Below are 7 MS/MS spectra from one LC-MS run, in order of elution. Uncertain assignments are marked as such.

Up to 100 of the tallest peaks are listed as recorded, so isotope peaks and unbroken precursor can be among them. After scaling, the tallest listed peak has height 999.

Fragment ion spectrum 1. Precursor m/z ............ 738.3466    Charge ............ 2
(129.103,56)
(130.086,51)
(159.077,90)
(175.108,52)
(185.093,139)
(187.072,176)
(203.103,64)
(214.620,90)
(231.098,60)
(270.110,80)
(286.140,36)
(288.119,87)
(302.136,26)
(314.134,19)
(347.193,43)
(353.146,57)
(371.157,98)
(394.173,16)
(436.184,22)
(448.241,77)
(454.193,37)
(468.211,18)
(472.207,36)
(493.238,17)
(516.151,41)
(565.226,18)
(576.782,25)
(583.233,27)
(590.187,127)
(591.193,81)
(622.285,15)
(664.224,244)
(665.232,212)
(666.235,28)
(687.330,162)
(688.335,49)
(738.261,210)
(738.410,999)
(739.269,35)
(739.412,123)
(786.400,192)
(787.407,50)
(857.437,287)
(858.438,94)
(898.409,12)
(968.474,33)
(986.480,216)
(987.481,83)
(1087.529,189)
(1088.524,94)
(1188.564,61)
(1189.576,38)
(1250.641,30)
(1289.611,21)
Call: GETTTEAVD[Dehydrated]AATAEK
Posterior probability: 0.85
Next best: anything else (0.15)
Theoretical neutral mass: 1474.6787 Da
Explained intensity: 52%
Cleavages seen: 9 of 14
Protein match: Immunoglobulin G-binding protein G (spg, P06654)
Order not shown by the fragments: G1-E2, D9-A11, A13-K15
Assigned peaks: 857.437 -> y9+, 986.480 -> y10+, 786.400 -> y8+, 1087.529 -> y11+, 187.072 -> b2+, 687.330 -> y7+, 185.093 -> internal TT-H2O, 371.157 -> b4-H2O+, 858.438 -> y9+ isotope, 1088.524 -> y11+ isotope, 159.077 -> a2+, 288.119 -> b3+, 987.481 -> y10+ isotope, 270.110 -> b3-H2O+, 448.241 -> y4+, 203.103 -> internal TT, 1188.564 -> y12+, 231.098 -> internal ET, 129.103 -> y1-H2O+, 175.108 -> internal TT-CO, 130.086 -> y1-NH3+, 787.407 -> y8+ isotope, 688.335 -> y7+ isotope, 347.193 -> y3+, 1189.576 -> y12+ isotope, 472.207 -> b5-H2O+, 968.474 -> y10-H2O+, 302.136 -> internal TEA, 1289.611 -> y13+

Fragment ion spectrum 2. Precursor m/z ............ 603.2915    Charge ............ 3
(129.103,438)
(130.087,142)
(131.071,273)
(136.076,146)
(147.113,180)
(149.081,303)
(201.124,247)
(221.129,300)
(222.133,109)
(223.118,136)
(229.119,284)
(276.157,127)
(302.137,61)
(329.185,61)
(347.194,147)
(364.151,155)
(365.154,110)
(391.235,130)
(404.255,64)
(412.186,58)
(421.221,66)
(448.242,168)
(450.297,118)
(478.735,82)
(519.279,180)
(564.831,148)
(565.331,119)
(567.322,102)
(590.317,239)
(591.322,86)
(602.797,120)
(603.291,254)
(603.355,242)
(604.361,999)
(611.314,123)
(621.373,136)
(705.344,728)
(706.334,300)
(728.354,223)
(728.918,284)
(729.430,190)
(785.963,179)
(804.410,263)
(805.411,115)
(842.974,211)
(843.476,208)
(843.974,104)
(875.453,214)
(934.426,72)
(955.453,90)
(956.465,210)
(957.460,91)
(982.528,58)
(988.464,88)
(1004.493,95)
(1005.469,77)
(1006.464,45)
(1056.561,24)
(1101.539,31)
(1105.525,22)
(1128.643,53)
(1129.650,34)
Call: KYNNGELEEYYKEK as its M+1 isotope
Posterior probability: 0.90
Next best: none
Theoretical neutral mass: 1805.8472 Da
Explained intensity: 12%
Cleavages seen: 6 of 13
Protein match: Mature parasite-infected erythrocyte surface antigen (PF3D7_0500800, Q8I492)
Order not shown by the fragments: K1-E6, E8-Y10
Assigned peaks: 129.103 -> y1-H2O+, 147.113 -> y1+, 136.076 -> immonium Y, 130.087 -> y1-NH3+, 276.157 -> y2+, 567.322 -> y4+, 988.464 -> y7+, 404.255 -> y3+, 1101.539 -> y8+

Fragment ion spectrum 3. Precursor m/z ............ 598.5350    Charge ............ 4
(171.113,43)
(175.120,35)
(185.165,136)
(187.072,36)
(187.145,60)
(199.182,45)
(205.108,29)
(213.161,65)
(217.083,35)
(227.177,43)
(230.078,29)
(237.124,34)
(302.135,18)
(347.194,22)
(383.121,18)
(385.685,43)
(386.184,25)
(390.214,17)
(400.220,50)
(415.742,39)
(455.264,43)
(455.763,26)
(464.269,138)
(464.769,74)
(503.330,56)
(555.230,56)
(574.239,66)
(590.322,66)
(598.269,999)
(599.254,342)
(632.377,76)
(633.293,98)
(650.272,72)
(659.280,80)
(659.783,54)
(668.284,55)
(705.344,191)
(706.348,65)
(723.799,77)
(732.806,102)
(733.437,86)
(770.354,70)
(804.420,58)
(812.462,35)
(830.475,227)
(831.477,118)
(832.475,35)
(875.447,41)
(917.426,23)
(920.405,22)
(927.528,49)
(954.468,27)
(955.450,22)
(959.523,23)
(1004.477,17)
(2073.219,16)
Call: N[Deamidated]RDFVHFDDTSEPPTETVRK
Posterior probability: 0.85
Next best: anything else (0.15)
Theoretical neutral mass: 2390.1139 Da
Explained intensity: 37%
Cleavages seen: 9 of 19
Protein match: Alpha-2-macroglobulin (A2M, Q7SIH1)
Order not shown by the fragments: N1-V5, T10-S11, P14-T15, T17-K20
Assigned peaks: 830.475 -> y7+, 464.269 -> y8++, 831.477 -> y7+ isotope, 732.806 -> b12++, 633.293 -> b5+, 659.280 -> b11-H2O++, 723.799 -> b12-H2O++, 632.377 -> y5+, 464.769 -> y8++ isotope, 770.354 -> b6+, 574.239 -> b9++, 503.330 -> y4+, 668.284 -> b11++, 659.783 -> b11-H2O++ isotope, 927.528 -> y8+, 385.685 -> b6++, 455.264 -> y8-H2O++, 415.742 -> y7++, 812.462 -> y7-H2O+, 217.083 -> internal DT, 832.475 -> y7+ 2nd isotope, 455.763 -> y8-H2O++ isotope, 386.184 -> b6++ isotope, 917.426 -> b7+

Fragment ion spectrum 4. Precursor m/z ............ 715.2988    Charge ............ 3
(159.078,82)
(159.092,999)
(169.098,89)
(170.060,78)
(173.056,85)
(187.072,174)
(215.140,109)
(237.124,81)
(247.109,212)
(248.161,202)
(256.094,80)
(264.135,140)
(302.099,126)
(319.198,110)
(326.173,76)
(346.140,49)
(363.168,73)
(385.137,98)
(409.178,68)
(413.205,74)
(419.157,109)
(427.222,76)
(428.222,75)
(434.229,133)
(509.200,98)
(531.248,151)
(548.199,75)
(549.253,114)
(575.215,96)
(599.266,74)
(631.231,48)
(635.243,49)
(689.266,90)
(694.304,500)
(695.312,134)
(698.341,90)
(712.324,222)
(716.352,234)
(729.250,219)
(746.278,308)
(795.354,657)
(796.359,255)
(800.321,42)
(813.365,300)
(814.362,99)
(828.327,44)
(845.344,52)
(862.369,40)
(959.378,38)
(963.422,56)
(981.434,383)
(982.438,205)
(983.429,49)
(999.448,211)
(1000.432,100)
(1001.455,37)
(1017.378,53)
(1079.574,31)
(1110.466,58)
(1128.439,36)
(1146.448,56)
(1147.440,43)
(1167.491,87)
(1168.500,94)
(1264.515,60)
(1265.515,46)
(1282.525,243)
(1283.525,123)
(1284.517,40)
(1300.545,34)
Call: no peptide assigned

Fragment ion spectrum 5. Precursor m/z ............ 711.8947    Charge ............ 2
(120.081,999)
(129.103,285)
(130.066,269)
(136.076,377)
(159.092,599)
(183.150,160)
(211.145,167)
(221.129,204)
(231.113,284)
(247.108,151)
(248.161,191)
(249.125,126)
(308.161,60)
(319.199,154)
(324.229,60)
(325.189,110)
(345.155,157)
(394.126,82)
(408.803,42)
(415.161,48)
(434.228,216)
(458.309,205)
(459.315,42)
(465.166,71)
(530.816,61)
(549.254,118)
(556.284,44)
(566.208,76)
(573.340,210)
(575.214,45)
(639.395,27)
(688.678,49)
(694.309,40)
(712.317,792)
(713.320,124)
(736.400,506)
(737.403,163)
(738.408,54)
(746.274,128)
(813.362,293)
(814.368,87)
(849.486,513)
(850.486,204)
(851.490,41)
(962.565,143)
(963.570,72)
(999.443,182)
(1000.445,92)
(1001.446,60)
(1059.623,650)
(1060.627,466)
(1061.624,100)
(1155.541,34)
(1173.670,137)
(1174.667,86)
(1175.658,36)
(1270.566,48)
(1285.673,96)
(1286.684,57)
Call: FTNPLLYDVIAR as its M+1 isotope
Posterior probability: 0.99
Next best: none
Theoretical neutral mass: 1420.7715 Da
Explained intensity: 58%
Cleavages seen: 7 of 11
Protein match: 2-oxoglutarate dehydrogenase E1 component (PF3D7_0820700, Q8I6S5)
Order not shown by the fragments: F1-T2, V9-R12
Assigned peaks: 120.081 -> immonium F, 1059.623 -> y9+, 849.486 -> y7+, 736.400 -> y6+, 1060.627 -> y9+ isotope, 136.076 -> immonium Y, 231.113 -> b2-H2O+, 573.340 -> y5+, 458.309 -> y4+, 221.129 -> a2+, 850.486 -> y7+ isotope, 211.145 -> internal PL, 737.403 -> y6+ isotope, 183.150 -> internal PL-CO, 345.155 -> b3-H2O+, 962.565 -> y8+, 1173.670 -> y10+, 249.125 -> b2+, 325.189 -> internal NPL, 1061.624 -> y9+ 2nd isotope, 1174.667 -> y10+ isotope, 963.570 -> y8+ isotope, 324.229 -> internal PLL, 738.408 -> y6+ 2nd isotope, 556.284 -> b5-NH3+, 459.315 -> y4+ isotope, 851.490 -> y7+ 2nd isotope

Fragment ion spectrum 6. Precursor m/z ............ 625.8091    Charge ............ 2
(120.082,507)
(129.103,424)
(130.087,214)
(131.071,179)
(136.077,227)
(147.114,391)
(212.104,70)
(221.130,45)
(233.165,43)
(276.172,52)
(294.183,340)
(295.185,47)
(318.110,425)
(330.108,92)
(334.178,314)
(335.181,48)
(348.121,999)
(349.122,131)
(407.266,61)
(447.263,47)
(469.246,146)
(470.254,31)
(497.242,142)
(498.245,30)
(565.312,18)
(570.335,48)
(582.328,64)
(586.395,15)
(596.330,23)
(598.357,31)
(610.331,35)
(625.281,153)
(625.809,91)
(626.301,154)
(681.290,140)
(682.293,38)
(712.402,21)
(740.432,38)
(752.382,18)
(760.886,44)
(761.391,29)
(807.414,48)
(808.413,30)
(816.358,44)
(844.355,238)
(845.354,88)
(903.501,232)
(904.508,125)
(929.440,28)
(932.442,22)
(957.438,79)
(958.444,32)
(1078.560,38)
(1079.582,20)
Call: YDS[Dehydrated]YGLYIFK
Posterior probability: 0.55
Next best: YD[Dehydrated]SYGLYIFK (0.35)
Localization is not certain.
Protein match: Histone H2B (PF3D7_1105100, Q8IIV1)
Assigned peaks (first sequence): 348.121 -> b3+, 120.082 -> immonium F, 129.103 -> y1-H2O+, 147.114 -> y1+, 294.183 -> y2+, 334.178 -> internal YGL, 844.355 -> b7+, 903.501 -> y7+, 136.077 -> immonium Y, 130.087 -> y1-NH3+, 497.242 -> internal YGLY, 681.290 -> b6+, 349.122 -> b3+ isotope, 904.508 -> y7+ isotope, 330.108 -> b3-H2O+, 625.809 -> precursor++, 845.354 -> b7+ isotope, 957.438 -> b8+, 407.266 -> y3+, 276.172 -> y2-H2O+, 335.181 -> internal YGL isotope, 570.335 -> y4+, 295.185 -> y2+ isotope, 447.263 -> internal GLYI, 816.358 -> a7+, 740.432 -> y6+, 682.293 -> b6+ isotope, 958.444 -> b8+ isotope, 498.245 -> internal YGLY isotope, 929.440 -> a8+

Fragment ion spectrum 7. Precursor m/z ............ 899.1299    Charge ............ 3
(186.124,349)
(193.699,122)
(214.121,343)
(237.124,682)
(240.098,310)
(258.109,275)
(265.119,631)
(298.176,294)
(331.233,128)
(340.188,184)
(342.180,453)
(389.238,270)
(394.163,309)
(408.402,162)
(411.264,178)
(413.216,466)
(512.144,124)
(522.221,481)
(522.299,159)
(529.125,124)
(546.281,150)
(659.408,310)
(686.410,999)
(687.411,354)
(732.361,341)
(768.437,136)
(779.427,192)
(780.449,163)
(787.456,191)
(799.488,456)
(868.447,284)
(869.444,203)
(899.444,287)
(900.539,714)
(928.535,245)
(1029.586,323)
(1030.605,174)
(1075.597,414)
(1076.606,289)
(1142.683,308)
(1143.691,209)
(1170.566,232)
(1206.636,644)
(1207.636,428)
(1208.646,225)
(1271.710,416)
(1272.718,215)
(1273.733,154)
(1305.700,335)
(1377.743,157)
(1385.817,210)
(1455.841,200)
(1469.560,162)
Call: TYEQPISSQINQVMFELPSIIEK as its M+1 isotope
Posterior probability: 0.99
Next best: none
Theoretical neutral mass: 2693.3622 Da
Explained intensity: 53%
Cleavages seen: 11 of 22
Protein match: AATF leucine zipper-containing domain-containing protein (PF3D7_1202700, Q8I618)
Order not shown by the fragments: T1-Y2, P5-I6, S7-Q12, P18-I20, I21-K23
Assigned peaks: 686.410 -> y6+, 237.124 -> a2+, 1206.636 -> y10+, 265.119 -> b2+, 522.221 -> b4+, 799.488 -> y7+, 342.180 -> internal NQV, 1207.636 -> y10+ isotope, 1075.597 -> y9+, 687.411 -> y6+ isotope, 732.361 -> b6+, 1305.700 -> y11+, 240.098 -> internal EQ-H2O, 394.163 -> b3+, 298.176 -> internal PIS, 1076.606 -> y9+ isotope, 258.109 -> internal EQ, 389.238 -> y3+, 928.535 -> y8+, 1208.646 -> y10+ 2nd isotope, 340.188 -> internal ELP

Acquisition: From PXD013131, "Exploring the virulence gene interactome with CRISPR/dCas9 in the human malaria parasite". The sample is from Plasmodium falciparum 3D7. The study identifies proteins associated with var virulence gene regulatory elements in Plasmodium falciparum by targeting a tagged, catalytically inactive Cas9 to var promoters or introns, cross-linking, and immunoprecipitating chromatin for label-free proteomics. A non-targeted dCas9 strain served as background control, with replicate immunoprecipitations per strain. Conditions of this sample: strain: 3D7. Cleaved with trypsin. MS2 spectra: HCD, acquired on Q Exactive HF-X.